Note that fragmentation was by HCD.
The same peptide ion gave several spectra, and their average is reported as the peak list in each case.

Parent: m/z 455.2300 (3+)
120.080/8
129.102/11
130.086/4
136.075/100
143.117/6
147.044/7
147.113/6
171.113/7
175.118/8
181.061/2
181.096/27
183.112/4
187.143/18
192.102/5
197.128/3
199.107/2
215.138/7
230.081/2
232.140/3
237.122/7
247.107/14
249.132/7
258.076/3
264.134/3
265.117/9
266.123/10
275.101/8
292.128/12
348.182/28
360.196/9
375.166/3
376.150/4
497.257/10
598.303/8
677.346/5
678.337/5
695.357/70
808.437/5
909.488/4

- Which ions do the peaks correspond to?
  - 136.075: Y immonium
- 171.113: int(PT-28)
- 175.118: y1
- 181.096: int(PT-18)
- 187.143: int(TI-28)
- 197.128: int(TI-18)
- 199.107: int(PT)
- 215.138: int(TI)
- 232.140: y2
- 237.122: int(YT-28)
- 247.107: int(YT-18)
- 249.132: y4^2
- 264.134: a2
- 265.117: int(YT)
- 266.123: int(HQ)
- 275.101: b2-17
- 292.128: b2
- 348.182: y6^2
- 360.196: y3
- 497.257: y4
- 598.303: y5
- 677.346: y6-18
- 695.357: y6
- 808.437: y7
- 909.488: y8

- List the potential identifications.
  YQYTIPTHQGR
Posterior probability: 99%
Not ruled out: none

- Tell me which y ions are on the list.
  y1, y2, y3, y4, y5, y6, y7 and y8.

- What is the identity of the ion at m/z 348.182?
  The ion observed at m/z 348.182 is y6^2. It represents the last 6 residues (PTHQGR), charge 2+.